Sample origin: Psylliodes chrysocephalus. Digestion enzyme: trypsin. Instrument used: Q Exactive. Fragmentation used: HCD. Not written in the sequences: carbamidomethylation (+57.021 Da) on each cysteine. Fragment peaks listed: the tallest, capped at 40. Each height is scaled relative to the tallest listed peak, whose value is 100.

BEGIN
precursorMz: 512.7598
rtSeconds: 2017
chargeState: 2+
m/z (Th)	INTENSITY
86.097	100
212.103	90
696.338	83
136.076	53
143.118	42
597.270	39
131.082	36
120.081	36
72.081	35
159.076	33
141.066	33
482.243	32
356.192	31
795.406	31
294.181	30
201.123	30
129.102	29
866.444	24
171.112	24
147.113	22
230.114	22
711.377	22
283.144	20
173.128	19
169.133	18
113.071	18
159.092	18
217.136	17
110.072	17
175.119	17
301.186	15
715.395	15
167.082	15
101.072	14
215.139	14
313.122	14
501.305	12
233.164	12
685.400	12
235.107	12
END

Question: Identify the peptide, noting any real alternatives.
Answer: GTAVVN(deam)GMFK
Est. probability: 99%
Other candidates: none close

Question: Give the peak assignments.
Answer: V immonium at 72.081 | F immonium at 120.081 | y1-H2O at 129.102 | a2 at 131.082 | b2-H2O at 141.066 | int AV-CO at 143.118 | y1 at 147.113 | b2 at 159.076 | int AV at 171.112 | b3-H2O at 212.103 | b3 at 230.114 | y2 at 294.181 | y4 at 482.243 | y5 at 597.270 | y6 at 696.338 | y7 at 795.406 | y8 at 866.444